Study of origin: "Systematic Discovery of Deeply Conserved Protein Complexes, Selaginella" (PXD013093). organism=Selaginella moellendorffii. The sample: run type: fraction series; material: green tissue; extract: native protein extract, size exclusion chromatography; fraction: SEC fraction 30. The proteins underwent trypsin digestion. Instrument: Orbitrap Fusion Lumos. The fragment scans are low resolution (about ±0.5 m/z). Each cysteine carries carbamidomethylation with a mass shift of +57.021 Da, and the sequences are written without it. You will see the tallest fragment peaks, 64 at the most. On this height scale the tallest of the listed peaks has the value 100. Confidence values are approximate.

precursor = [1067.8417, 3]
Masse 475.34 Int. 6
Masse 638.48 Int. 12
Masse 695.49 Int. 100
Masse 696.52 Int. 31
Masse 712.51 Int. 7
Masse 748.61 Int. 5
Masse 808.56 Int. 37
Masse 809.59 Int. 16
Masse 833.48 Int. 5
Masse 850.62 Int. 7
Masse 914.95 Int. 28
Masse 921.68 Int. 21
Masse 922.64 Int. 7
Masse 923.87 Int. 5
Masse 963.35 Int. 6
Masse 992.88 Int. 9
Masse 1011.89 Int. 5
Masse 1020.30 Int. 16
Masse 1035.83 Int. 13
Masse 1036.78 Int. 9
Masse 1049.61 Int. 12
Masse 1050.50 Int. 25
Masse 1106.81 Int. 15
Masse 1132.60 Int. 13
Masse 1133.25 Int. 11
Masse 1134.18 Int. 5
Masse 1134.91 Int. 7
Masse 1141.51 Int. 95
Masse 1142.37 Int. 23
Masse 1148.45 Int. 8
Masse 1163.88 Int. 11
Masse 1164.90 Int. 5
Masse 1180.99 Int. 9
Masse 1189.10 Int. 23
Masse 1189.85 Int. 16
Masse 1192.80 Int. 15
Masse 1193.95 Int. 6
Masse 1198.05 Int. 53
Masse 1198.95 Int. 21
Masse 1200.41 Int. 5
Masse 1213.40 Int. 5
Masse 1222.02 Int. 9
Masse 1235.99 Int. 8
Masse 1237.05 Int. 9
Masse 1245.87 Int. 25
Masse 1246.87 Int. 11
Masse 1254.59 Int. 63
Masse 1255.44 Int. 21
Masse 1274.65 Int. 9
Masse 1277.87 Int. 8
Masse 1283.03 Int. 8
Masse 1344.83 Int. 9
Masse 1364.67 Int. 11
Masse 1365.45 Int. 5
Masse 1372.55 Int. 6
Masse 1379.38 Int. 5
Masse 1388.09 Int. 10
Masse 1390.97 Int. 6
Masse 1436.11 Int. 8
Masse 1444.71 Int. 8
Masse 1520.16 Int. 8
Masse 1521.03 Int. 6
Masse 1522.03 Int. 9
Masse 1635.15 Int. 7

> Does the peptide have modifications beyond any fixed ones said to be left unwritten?
No.

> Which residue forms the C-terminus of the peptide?
Arginine, R.

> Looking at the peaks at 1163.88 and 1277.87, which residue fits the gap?
That is a gap of 113.99, so it matches asparagine (N) (residue mass 114.04).

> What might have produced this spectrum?
NTVLSGSTFQGANLENADFENALIGYNDAR
Confidence: high, 99%

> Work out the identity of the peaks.
  475.34 y4
  638.48 y5 +Y
  695.49 y6 +G
  808.56 y7 +I
  921.68 y8 +L
  992.88 y9 +A
  1106.81 y10 +N
  963.35 y17++
  1020.30 y18++ +N
  1148.45 y21++ +QGA
  1222.02 y22++ +F
  1388.09 y26++
  1163.88 b12
  1277.87 b13 +N
  1390.97 b14 +L
  1141.51 b22++
  1198.05 b23++ +L
  1254.59 b24++ +I
  1283.03 b25++ +G
  696.52 y6 isotope
  809.59 y7 isotope
  922.64 y8 isotope
  1164.90 b12 isotope

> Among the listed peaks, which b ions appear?
b12, b13, b14, b22, b23, b24 and b25.

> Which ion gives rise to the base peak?
The peak at m/z 695.49 comes from y6, that is, the last 6 residues (GYNDAR), charge 1+.